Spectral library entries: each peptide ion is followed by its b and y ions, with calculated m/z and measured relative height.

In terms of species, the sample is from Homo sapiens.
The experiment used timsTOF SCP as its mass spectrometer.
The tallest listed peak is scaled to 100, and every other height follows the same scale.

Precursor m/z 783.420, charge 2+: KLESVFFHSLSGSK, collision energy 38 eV
(234.145 | 72.4) <y2>
(291.166 | 100.0) <y3>
(371.229 | 75.6) <b3>
(378.198 | 82.9) <y4>
(458.261 | 52.1) <b4>
(491.282 | 56.1) <y5>
(557.329 | 55.3) <b5>
(578.314 | 77.2) <y6>
(704.398 | 74.8) <b6>
(715.373 | 48.0) <y7>
(851.466 | 53.7) <b7>
(862.442 | 49.6) <y8>
(988.525 | 46.3) <b8>
(1009.510 | 54.5) <y9>
(1075.557 | 10.6) <b9>
(1108.579 | 48.8) <y10>
(1324.653 | 52.1) <y12>

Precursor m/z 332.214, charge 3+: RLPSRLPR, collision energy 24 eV
(270.192 | 50.6) <b2>
(272.172 | 72.7) <y2>
(362.235 | 74.7) <b6 2+>
(363.224 | 93.5) <y6 2+>
(385.256 | 100.0) <y3>
(419.767 | 89.0) <y7 2+>
(454.277 | 5.8) <b4>
(725.442 | 50.0) <y6>

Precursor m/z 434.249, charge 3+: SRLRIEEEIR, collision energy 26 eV
(244.140 | 39.1) <b2>
(288.203 | 100.0) <y2>
(378.230 | 60.3) <b6 2+>
(417.246 | 57.6) <y3>
(442.751 | 27.8) <b7 2+>
(507.272 | 92.0) <b8 2+>
(529.304 | 76.2) <y8 2+>
(546.288 | 51.0) <y4>
(563.814 | 49.7) <b9 2+>
(675.331 | 27.8) <y5>
(788.415 | 54.3) <y6>